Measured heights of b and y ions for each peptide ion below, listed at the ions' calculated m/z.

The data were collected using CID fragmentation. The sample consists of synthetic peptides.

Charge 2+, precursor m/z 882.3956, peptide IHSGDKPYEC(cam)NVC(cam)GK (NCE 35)
[364.165,200](y3) [463.233,140](y4) [510.231,270](b5) [514.246,40](b9²⁺) [563.736,60](y9²⁺)
[577.276,30](y5) [638.326,260](b6) [700.817,130](b12²⁺) [737.307,430](y6) [757.324,190](y13²⁺)
[780.832,80](b13²⁺) [809.343,260](b14²⁺) [825.854,799](y14²⁺) [866.349,190](y7) [1027.484,150](b9)
[1126.466,999](y9) [1187.515,90](b10) [1254.561,390](y10) [1301.558,50](b11) [1400.626,230](b12)
[1426.609,240](y12) [1513.641,500](y13) [1617.678,40](b14)

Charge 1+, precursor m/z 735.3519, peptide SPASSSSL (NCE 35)
[256.129,317](b3) [306.166,97](y3) [343.161,926](b4) [393.198,195](y4) [430.193,755](b5)
[480.230,877](y5) [517.225,414](b6) [551.267,536](y6) [604.257,999](b7) [648.320,341](y7)

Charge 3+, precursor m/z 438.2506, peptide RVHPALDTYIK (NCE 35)
[130.602,20](y2²⁺) [147.113,40](y1) [197.121,40](b3²⁺) [245.648,120](b4²⁺) [256.177,20](b2)
[260.197,20](y2) [281.166,270](b5²⁺) [337.708,70](b6²⁺) [376.713,50](y6²⁺) [393.236,999](b3)
[395.222,140](b7²⁺) [423.260,20](y3) [445.746,70](b8²⁺) [460.758,859](y8²⁺) [524.308,130](y4)
[527.277,80](b9²⁺) [561.326,50](b5) [583.819,40](b10²⁺) [639.335,120](y5) [752.419,360](y6)
[823.456,80](y7) [890.484,20](b8) [920.509,30](y8) [1053.548,30](b9)

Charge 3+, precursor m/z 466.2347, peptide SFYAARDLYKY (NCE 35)
[235.108,80](b2) [398.171,20](b3) [500.267,70](y8²⁺) [581.798,999](y9²⁺) [655.332,20](y10²⁺)

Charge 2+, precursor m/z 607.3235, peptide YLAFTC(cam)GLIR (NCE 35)
[175.119,10](y1) [277.155,320](b2) [288.203,60](y2) [348.192,190](b3) [360.197,10](y6²⁺)
[401.287,10](y3) [458.309,80](y4) [469.250,60](y8²⁺) [495.260,80](b4) [525.792,20](y9²⁺)
[596.308,60](b5) [618.339,180](y5) [719.387,420](y6) [756.339,30](b6) [813.360,10](b7)
[866.455,430](y7) [926.444,50](b8) [937.492,999](y8) [1039.528,60](b9) [1050.576,10](y9)

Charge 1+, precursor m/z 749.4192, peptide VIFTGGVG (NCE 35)
[390.198,50](y5) [461.276,40](b4) [518.297,50](b5) [537.267,140](y6) [575.319,150](b6)
[674.387,999](b7)

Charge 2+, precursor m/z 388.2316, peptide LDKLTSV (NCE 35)
[118.086,100](y1) [205.118,270](y2) [229.118,410](b2) [286.176,10](b5²⁺) [306.166,80](y3)
[329.692,70](b6²⁺) [331.690,10](y6²⁺) [357.213,110](b3) [419.250,50](y4) [470.297,80](b4)
[547.345,999](y5) [571.345,310](b5) [658.377,390](b6) [662.372,619](y6)

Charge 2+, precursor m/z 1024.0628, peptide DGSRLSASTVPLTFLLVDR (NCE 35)
[938.039,10](y17²⁺) [966.549,999](y18²⁺) [974.490,40](b10) [976.583,10](y8) [1073.635,60](y9)
[1172.704,20](y10) [1273.751,10](y11) [1360.783,20](y12) [1431.821,10](y13) [1518.853,10](y14)
[1631.937,20](y15) [1757.980,20](b17) [1873.007,60](b18)

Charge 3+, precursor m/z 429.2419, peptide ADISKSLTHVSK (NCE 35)
[147.113,10](y1) [187.071,110](b2) [234.145,40](y2) [235.640,50](y4²⁺) [286.164,30](y5²⁺)
[300.155,40](b3) [301.661,20](b6²⁺) [333.213,70](y3) [342.706,20](y6²⁺) [386.222,40](y7²⁺)
[387.187,20](b4) [408.727,10](b8²⁺) [450.269,80](y8²⁺) [470.272,80](y4) [477.256,40](b9²⁺)
[493.785,390](y9²⁺) [526.790,30](b10²⁺) [550.327,999](y10²⁺) [570.306,30](b11²⁺) [571.320,80](y5)
[602.314,10](b6) [607.841,370](y11²⁺) [684.404,20](y6) [715.398,10](b7) [771.436,70](y7)
[816.446,10](b8)

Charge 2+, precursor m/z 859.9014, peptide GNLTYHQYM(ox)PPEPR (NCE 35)
[272.172,152](y2) [386.203,34](b4) [401.214,17](y3) [498.267,17](y4) [549.267,17](b5)
[585.772,220](y9²⁺) [595.320,999](y5) [667.303,85](y10²⁺) [686.326,220](b6) [717.827,152](y11²⁺)
[742.355,203](y6) [774.369,119](y12²⁺) [814.384,271](b7) [831.391,51](y13²⁺) [905.419,390](y7)
[977.448,152](b8) [1033.477,390](y8) [1124.483,508](b9) [1170.536,440](y9) [1333.599,119](y10)
[1434.647,34](y11) [1447.631,220](b12)

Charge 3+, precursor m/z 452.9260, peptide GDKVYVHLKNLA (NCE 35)
[173.056,51](b2) [200.613,51](b4²⁺) [203.139,77](y2) [317.182,102](y3) [331.679,26](b6²⁺)
[348.214,589](y6²⁺) [397.748,128](y7²⁺) [400.219,999](b4) [445.277,333](y4) [479.279,282](y8²⁺)
[520.798,205](b9²⁺) [528.814,538](y9²⁺) [558.361,692](y5) [563.282,128](b5) [577.819,333](b10²⁺)
[592.861,256](y10²⁺) [634.362,743](b11²⁺) [650.375,26](y11²⁺) [662.351,307](b6) [695.420,179](y6)
[799.410,26](b7)

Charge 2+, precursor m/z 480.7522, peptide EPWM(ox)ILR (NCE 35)
[175.119,593](y1) [288.203,692](y2) [367.705,999](y5²⁺) [401.287,472](y3) [413.182,22](b3)
[416.231,33](y6²⁺) [548.323,176](y4) [560.217,33](b4) [734.402,154](y5)

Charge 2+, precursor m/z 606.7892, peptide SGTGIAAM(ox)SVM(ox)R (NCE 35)
[175.119,28](y1) [246.108,28](b3) [303.130,69](b4) [322.154,83](y2) [363.667,28](y6²⁺)
[399.186,42](y7²⁺) [416.214,208](b5) [421.223,55](y3) [484.239,83](y9²⁺) [487.251,111](b6)
[508.255,250](y4) [534.762,111](y10²⁺) [558.288,69](b7) [563.273,55](y11²⁺) [655.290,222](y5)
[705.324,69](b8) [726.327,527](y6) [792.356,28](b9) [797.364,999](y7) [891.424,42](b10)
[910.448,69](y8) [967.470,69](y9) [1038.459,69](b11)

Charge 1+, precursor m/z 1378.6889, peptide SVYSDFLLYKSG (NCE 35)
[454.230,40](y4) [552.230,40](b5) [567.314,110](y5) [680.398,140](y6) [699.298,30](b6)
[812.383,200](b7) [827.466,150](y7) [925.467,230](b8) [942.493,10](y8) [1029.525,10](y9)
[1088.530,230](b9) [1192.589,90](y10) [1216.625,60](b10) [1303.657,999](b11)